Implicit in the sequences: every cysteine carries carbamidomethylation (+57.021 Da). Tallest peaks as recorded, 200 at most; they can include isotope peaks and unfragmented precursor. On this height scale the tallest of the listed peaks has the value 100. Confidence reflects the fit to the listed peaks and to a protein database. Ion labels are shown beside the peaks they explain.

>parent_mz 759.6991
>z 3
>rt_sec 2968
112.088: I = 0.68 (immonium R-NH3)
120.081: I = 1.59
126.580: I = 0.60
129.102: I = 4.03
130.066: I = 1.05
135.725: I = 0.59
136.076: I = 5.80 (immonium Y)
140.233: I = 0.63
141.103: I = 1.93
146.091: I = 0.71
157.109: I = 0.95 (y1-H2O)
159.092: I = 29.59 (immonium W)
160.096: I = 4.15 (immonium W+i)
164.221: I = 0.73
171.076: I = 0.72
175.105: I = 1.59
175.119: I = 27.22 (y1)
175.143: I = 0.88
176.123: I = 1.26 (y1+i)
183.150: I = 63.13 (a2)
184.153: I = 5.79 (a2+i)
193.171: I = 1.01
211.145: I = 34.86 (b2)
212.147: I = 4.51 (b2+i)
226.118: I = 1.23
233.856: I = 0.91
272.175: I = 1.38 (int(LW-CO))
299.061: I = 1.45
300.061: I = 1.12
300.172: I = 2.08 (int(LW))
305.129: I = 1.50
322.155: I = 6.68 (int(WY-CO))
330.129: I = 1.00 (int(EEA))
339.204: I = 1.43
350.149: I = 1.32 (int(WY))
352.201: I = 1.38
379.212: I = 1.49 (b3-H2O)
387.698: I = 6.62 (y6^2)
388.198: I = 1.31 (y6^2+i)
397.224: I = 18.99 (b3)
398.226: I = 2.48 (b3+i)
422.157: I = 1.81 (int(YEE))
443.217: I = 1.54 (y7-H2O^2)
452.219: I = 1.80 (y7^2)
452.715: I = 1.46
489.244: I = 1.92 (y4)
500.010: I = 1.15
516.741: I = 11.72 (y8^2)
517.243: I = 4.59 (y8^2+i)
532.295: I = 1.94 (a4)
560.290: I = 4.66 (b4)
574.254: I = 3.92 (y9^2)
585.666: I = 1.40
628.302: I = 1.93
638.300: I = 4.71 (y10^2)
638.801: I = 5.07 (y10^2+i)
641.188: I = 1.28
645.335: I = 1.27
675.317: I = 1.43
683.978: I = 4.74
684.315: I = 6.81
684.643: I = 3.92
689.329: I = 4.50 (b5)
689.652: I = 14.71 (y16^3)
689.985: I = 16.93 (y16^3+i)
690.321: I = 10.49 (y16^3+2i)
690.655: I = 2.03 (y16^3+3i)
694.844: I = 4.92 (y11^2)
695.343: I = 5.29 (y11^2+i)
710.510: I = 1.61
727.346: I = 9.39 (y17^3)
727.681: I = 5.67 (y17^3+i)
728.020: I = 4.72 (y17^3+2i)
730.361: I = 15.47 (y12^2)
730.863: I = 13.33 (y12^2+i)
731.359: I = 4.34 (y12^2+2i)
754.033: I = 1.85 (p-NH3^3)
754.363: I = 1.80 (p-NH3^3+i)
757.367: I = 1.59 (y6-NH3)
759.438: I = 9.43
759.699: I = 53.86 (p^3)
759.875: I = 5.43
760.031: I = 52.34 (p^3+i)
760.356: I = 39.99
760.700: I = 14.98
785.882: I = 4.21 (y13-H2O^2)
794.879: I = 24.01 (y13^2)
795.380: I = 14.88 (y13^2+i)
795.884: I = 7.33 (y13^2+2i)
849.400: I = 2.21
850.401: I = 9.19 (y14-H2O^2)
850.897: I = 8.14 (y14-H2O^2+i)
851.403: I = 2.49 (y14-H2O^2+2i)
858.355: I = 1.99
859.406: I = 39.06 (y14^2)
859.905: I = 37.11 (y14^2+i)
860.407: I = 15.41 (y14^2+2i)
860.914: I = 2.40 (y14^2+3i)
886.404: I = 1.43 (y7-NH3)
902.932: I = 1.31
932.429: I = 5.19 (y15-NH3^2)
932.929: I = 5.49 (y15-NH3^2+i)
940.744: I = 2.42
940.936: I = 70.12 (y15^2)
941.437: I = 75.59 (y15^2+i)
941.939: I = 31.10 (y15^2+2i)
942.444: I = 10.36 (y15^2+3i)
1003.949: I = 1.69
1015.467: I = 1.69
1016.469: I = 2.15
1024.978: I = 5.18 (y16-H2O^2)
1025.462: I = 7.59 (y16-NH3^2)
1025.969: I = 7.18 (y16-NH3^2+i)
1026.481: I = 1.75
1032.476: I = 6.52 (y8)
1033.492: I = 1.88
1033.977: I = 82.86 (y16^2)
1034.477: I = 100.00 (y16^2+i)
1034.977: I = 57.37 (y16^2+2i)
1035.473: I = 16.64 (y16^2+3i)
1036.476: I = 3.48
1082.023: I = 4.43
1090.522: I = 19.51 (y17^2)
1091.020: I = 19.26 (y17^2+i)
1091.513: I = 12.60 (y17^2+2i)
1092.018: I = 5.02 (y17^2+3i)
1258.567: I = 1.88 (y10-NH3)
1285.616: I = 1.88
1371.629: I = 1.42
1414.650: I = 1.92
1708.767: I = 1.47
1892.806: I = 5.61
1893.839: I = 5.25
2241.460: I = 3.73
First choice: PLWYEEALKDEEERAQDR (confidence 99%)
PTMs: none
Elemental formula: C99H149N27O35
From protein: Melanoma-associated antigen 10 (MAGEA10, P43363)
Residues: 327-344
Protein's organism: Homo sapiens
Measured neutral mass: 2276.075 Da
Order not shown by the fragments: E13-R14, A15-D17

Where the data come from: Species: Homo sapiens. The fragmentation method was HCD.